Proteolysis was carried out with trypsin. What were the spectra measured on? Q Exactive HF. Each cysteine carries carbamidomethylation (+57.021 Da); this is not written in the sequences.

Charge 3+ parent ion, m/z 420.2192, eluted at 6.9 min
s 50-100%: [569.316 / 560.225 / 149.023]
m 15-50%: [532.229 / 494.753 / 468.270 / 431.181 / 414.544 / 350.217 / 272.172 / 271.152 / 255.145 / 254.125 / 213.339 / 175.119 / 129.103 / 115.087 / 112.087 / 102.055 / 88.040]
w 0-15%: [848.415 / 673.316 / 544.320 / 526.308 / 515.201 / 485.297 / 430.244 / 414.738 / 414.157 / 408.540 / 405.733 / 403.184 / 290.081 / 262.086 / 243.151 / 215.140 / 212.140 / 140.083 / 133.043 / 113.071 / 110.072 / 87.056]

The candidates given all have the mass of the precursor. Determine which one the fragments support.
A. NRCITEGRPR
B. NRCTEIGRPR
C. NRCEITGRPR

Best fit: C
Matching the b and y ions to the spectrum gives 8 for A, 9 for B and 11 for C.

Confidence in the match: secure
Annotated peaks:
ion	m/z
y1 +R	175.119
y2 +P	272.172
y4 +GR	485.297
y4^2	243.151
y6^2 +IT	350.217
y7^2 +E	414.738
y8^2 +C	494.753
b2 +NR	271.152
b3 +C	431.181
b4 +E	560.225
b5 +I	673.316
y2-17	255.145
y4-17	468.270
y5-17	569.316
y7-18^2	405.733
b2-17	254.125
b3-17	414.157
a1	87.056
a3	403.184
a4	532.229
parent-17^3	414.544
IT internal	215.140
CE-28 internal	262.086
CE internal	290.081
immonium E	102.055
immonium R-17	112.087
immonium C(cam)	133.043